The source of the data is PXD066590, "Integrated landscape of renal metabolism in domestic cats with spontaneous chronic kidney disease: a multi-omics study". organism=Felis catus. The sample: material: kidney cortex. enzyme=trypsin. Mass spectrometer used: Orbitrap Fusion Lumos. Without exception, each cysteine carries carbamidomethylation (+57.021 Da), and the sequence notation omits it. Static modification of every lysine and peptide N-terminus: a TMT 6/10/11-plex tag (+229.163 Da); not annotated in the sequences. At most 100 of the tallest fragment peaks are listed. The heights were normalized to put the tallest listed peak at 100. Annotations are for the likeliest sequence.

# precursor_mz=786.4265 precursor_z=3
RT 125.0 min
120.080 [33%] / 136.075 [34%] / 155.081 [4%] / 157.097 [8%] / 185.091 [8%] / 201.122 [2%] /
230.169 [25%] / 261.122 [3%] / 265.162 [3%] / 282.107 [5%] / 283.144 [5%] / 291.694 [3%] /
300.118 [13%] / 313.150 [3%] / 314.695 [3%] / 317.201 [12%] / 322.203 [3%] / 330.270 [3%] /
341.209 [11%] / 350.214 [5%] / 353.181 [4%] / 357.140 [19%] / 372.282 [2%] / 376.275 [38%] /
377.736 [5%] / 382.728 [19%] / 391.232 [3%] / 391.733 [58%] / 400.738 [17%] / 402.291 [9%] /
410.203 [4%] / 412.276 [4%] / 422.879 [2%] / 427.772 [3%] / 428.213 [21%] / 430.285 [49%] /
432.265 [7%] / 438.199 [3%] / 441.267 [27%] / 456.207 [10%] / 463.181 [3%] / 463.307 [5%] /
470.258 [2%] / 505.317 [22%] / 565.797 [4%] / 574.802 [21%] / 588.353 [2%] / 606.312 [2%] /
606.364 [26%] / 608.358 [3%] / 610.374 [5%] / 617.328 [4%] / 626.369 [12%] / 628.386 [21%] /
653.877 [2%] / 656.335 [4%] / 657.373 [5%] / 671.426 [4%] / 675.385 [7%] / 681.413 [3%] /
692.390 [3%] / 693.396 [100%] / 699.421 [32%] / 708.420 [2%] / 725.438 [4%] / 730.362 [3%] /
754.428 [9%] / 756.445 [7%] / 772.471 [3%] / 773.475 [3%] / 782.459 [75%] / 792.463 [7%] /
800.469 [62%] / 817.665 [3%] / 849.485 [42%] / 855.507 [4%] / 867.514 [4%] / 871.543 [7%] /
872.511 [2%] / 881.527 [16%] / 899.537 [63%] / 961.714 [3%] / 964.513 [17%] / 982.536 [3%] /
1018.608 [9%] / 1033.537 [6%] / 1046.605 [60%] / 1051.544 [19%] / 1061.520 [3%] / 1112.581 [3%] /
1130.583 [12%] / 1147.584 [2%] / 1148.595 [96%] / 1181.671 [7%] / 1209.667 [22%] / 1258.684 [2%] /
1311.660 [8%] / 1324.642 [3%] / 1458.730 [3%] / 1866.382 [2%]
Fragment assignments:
120.080  immonium F
136.075  immonium Y
157.097  internal GV
185.091  internal PS
201.122  internal TV
230.169  intact tag
261.122  internal YP
282.107  internal PSD-H2O
300.118  internal PSD
317.201  b1
357.140  internal PSDG
376.275  y1
402.291  a2
410.203  internal VFY
412.276  b2-H2O
430.285  b2
456.207  internal PSDGV
463.181  internal YPSD
470.258  internal PTATV
505.317  y2
565.797  y9-H2O^2
574.802  y9^2
588.353  y3-H2O
606.364  y3
610.374  b4-H2O
617.328  internal PTATVF
628.386  b4
656.335  y10^2
671.426  a5
675.385  y4-H2O
681.413  b5-H2O
693.396  y4
699.421  b5
772.471  a6
782.459  b6-H2O
792.463  y5
800.469  b6
849.485  y6
871.543  a7
881.527  b7-H2O
899.537  b7
964.513  y7
1018.608  a8
1033.537  y8-H2O
1046.605  b8
1051.544  y8
1130.583  y9-H2O
1148.595  y9
1181.671  a9
1209.667  b9
1311.660  y10
1458.730  y11
Top candidate: SIPTATVFYPSDGVSTEK - 0.99
PTMs: only the fixed ones
Monoisotopic mass: 2356.2568 Da
Bonds covered: 16 of 17
Organism: Felis catus
Residues the ladder does not order: P3-T4